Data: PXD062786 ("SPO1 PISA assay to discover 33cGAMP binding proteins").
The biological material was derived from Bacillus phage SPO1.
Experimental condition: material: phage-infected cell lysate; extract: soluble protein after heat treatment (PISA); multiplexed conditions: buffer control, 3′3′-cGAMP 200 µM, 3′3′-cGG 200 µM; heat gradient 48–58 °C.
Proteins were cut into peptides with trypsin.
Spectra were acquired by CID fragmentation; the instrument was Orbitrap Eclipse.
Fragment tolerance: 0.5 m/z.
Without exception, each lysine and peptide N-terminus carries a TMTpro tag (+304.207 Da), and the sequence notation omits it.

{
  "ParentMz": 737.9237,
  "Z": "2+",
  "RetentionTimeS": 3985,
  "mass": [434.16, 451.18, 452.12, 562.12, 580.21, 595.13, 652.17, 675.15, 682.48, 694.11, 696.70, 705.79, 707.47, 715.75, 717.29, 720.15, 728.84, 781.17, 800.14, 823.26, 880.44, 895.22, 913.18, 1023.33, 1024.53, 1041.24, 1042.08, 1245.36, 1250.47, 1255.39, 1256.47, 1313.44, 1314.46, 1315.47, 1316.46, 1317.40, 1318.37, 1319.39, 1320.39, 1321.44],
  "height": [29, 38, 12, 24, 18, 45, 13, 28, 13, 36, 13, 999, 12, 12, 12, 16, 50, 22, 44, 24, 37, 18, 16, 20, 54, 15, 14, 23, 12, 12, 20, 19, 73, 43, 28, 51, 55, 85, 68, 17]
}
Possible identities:
1) M(ox)SIEVGSK | fairly high
PTMs: oxidation on M1
Calculated mass: 1473.8358 Da
Precursor error: -2.0 ppm
Bond coverage: 4 of 7
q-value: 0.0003
Residues the ladder does not order: M1-I3, G6-S7
Peaks accounted for:
434.16  y1-NH3
451.18  y1
595.13  y3
694.11  y4
728.84  precursor-H2O++
781.17  b4
823.26  y5
880.44  b5
1024.53  b7